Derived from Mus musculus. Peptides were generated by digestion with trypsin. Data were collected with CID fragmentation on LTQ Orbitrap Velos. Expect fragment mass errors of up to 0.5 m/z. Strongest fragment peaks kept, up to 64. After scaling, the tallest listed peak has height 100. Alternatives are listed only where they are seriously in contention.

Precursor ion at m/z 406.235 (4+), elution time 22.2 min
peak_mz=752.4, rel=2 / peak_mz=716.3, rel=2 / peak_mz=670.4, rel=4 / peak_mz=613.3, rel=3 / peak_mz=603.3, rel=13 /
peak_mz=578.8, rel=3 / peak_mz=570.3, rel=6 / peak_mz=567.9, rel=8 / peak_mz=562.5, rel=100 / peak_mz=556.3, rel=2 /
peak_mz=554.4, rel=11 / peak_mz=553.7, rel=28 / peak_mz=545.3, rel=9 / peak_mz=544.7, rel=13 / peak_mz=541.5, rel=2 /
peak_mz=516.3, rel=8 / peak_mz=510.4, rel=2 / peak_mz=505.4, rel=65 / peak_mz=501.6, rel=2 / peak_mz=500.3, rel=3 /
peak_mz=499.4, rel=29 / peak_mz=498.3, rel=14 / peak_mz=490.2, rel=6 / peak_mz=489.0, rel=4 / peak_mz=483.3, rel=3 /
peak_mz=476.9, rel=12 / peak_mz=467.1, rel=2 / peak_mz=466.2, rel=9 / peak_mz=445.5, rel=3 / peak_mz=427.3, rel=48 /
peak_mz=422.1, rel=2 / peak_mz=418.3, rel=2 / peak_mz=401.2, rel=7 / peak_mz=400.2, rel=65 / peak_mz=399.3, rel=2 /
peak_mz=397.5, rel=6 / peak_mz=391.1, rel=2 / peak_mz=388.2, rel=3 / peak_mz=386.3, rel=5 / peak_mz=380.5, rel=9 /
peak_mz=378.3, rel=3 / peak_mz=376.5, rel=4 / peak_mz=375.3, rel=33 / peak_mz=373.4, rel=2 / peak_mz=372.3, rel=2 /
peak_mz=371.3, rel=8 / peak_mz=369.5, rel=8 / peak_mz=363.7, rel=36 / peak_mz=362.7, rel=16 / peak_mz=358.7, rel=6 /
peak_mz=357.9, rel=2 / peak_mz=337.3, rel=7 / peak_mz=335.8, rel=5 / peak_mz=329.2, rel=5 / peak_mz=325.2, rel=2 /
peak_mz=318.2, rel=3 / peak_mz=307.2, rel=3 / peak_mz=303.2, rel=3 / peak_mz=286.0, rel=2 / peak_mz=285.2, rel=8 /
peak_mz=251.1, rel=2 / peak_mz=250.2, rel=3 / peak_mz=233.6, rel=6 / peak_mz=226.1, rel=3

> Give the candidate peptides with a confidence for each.
(+229.16)-VAVNGVHLHYQR (0.99)

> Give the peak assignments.
562.5 [y9++], 400.2 [b2], 505.4 [y8++], 427.3 [y6++], 375.3 [y9+++], 499.4 [b3], 603.3 [y4], 476.9 [y7++], 466.2 [y3], 401.2 [b2 isotope], 329.2 [b1], 670.4 [b5], 303.2 [y2], 578.8 [b9++], 500.3 [b3 isotope], 613.3 [b4], 467.1 [y3 isotope]

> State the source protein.
Serine hydrolase BPHL (Bphl, Q8R164), residues 44 to 55.

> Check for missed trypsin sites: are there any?
Missed sites: 0.